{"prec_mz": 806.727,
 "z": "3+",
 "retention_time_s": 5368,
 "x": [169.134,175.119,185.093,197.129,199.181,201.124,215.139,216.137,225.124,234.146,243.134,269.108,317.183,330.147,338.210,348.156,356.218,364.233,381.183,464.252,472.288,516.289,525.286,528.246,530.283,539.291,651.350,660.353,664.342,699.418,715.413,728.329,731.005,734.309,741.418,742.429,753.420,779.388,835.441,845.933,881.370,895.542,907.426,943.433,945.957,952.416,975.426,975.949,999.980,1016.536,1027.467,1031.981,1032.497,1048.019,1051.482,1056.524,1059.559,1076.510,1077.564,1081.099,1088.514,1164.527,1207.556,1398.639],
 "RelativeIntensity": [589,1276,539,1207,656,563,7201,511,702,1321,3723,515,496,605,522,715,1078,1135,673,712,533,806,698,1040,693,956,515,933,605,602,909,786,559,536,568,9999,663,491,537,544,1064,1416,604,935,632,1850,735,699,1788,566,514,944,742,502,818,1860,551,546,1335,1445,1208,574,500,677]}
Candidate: EILLEERGHLEQNEAEFM[Oxidation]SK
Conf.: high, 90%
Lower-ranked matches: n/a
Molecular formula: C103H164N28O37S
Matched intensity: 48%
Bond coverage: 9 of 19
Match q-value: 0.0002
Taxon: Caenorhabditis elegans
Neutral mass: 2417.159 Da
Order not fixed by the main ion series: E1-I2, E5-H9, L10-E11, Q12-E14, A15-E16, S19-K20
Identified fragments: 215.139 a(2), 216.137 y(2)-H2O, 225.124 b(2)-H2O, 234.146 y(2), 243.134 b(2), 317.183 y(3)-CH4SO, 330.147 internal AEF-H2O, 338.210 b(3)-H2O, 348.156 internal AEF, 356.218 b(3), 381.183 y(3), 464.252 y(4)-CH4SO, 528.246 y(4), 530.283 b(9)-H2O²⁺, 539.291 b(9)²⁺, 651.350 b(11)-H2O²⁺, 660.353 b(11)²⁺, 728.329 y(6), 845.933 b(14)²⁺, 943.433 y(16)-CH4SO²⁺, 945.957 b(16)²⁺, 975.426 y(16)²⁺, 999.980 y(17)-CH4SO²⁺, 1031.981 y(17)²⁺, 1056.524 y(18)-CH4SO²⁺, 1059.559 b(9)-H2O, 1077.564 b(9), 1088.514 y(18)²⁺
Apparently also in the isolation window: ITPSYVAFSGDQGDR (2+, m/z 806.89): 175.119 y(1), 734.309 y(7), 881.370 y(8), 952.416 y(9), 1051.482 y(10)

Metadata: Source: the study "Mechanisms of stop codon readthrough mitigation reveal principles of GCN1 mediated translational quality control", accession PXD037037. Species in the dataset: Caenorhabditis elegans and Homo sapiens. Enzyme: trypsin. Fragmentation: HCD; instrument: Q Exactive HF.